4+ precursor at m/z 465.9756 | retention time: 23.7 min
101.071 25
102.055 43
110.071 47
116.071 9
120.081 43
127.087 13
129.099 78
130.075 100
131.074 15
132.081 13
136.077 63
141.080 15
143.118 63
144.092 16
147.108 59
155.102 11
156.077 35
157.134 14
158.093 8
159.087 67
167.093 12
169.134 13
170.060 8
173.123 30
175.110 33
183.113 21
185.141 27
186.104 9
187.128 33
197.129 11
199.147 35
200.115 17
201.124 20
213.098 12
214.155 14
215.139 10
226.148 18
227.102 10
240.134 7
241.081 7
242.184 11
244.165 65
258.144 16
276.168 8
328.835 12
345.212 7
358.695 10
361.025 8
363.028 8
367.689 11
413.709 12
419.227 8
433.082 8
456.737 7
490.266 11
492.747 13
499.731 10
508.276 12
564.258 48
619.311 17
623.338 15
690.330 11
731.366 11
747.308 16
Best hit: none found
Observed mass: 1859.873 Da

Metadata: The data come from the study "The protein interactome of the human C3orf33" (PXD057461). organism=Homo sapiens. The sample: strain: U2OS; material: cells; genotype: stable expression of 3xFlag-tagged C3orf33; treatment: anti-Flag affinity purification; medium: DMEM high glucose with 10% FBS; extract: anti-Flag bead eluate (3xFlag peptide competition). The protein sample was treated with trypsin for digestion. Measured on Q Exactive.